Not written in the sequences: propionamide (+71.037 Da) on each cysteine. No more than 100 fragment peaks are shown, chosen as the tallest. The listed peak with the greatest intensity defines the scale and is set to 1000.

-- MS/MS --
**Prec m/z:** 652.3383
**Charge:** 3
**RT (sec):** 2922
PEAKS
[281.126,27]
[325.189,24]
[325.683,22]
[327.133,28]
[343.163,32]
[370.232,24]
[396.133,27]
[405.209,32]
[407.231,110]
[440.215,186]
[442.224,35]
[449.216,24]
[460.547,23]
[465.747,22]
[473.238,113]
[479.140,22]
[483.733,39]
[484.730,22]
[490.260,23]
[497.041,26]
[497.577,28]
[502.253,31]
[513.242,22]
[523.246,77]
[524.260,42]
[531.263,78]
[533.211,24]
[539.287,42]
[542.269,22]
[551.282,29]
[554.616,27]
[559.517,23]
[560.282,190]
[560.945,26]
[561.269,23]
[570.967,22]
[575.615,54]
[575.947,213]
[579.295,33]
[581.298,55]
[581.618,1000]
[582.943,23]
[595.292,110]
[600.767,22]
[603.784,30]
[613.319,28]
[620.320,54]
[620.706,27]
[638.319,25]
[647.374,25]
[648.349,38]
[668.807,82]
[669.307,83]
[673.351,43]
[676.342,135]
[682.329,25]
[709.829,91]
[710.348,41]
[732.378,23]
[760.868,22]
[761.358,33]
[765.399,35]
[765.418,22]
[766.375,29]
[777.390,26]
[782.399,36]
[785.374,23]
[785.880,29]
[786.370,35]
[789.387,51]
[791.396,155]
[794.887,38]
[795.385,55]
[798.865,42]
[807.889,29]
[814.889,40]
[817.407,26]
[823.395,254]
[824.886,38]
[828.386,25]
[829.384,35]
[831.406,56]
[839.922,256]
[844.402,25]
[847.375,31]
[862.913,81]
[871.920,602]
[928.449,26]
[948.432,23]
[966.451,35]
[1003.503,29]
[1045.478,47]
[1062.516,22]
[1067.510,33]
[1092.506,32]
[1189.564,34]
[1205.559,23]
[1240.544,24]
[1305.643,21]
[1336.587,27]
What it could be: {"VIPGGIDVHTHFQM(ox)PYK": 0.98}
Molecular formula: C90H135N23O24S | Monoisotopic mass: 1953.9771 Da | Backbone bonds with an ion: 11 of 16 | Protein: Dihydropyrimidinase-related protein 3 (DPYSL3, Q14195) | Organism: Homo sapiens | Specificity: one end was not made by the enzyme | Residues whose order the peaks leave open: P3-G4, D7-H9, Q13-M14, Y16-K17
Peak annotations:
  407.231 y3
  682.329 y5
  829.384 y6
  966.451 y7
  483.733 y7^2+
  1067.510 y8
  709.829 y11^2+
  766.375 y12^2+
  794.887 y13^2+
  871.920 y15^2+
  581.618 y15^3+
  928.449 y16^2+
  823.395 b15^2+
  765.399 y6-64
  1003.503 y8-64
  785.880 y13-18^2+
  786.370 y13-17^2+
  839.922 y15-64^2+
  862.913 y15-18^2+
  814.889 b15-17^2+
  325.189 internal IPGG
  343.163 internal GGID
  440.215 internal PGGID
  523.246 internal HTHF
  539.287 internal PGGIDV
  795.385 y13^2+ iso1

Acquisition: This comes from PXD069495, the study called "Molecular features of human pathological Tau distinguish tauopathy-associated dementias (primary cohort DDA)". The material is from Homo sapiens. Sample details: material: cerebral cortex; clinical group: chronic traumatic encephalopathy; extract: sarkosyl-insoluble fraction. The proteins underwent trypsin digestion. Measured on timsTOF Pro.